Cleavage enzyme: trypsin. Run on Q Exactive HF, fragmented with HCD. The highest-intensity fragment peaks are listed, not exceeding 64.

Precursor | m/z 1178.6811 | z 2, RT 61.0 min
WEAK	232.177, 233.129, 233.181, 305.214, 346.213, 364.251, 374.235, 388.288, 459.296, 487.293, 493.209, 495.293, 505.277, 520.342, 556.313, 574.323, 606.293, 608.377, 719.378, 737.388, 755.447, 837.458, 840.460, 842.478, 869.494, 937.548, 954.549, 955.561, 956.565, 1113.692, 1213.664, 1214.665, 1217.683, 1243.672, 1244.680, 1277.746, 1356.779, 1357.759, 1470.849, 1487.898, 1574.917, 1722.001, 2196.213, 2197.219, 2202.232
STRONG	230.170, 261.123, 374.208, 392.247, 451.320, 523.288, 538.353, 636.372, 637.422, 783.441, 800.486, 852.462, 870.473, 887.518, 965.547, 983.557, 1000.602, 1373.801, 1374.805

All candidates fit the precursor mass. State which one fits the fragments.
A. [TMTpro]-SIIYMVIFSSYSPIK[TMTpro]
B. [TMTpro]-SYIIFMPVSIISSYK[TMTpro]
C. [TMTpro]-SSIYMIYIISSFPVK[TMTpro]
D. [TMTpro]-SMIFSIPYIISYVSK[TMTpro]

D, that is, [TMTpro]-SMIFSIPYIISYVSK[TMTpro].

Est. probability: 0.99
Fragment assignments:
* 870.473 = b5
* 538.353 = y2
* 636.372 = b3
* 523.288 = b2
* 852.462 = b5-H2O
* 1374.805 = y9 iso1
* 783.441 = b4
* 965.547 = b6-H2O
* 983.557 = b6
* 887.518 = y5
* 451.320 = y1
* 1373.801 = y9
* 392.247 = b1
* 637.422 = y3
* 374.208 = int(IPY)
* 261.123 = int(PY)
* 800.486 = y4
* 1000.602 = y6
* 305.214 = whole tag
* 608.377 = a3
* 956.565 = a6 iso1
* 955.561 = a6
* 755.447 = a4
* 495.293 = a2
* 842.478 = a5
* 487.293 = int(IPYI)
* 233.129 = int(PY-CO)
* 1113.692 = y7
* 1244.680 = b8 iso1
* 574.323 = int(PYIIS)
* 1243.672 = b8
* 505.277 = b2-H2O
* 364.251 = a1
* 737.388 = int(PYIISY)
* 520.342 = y2-H2O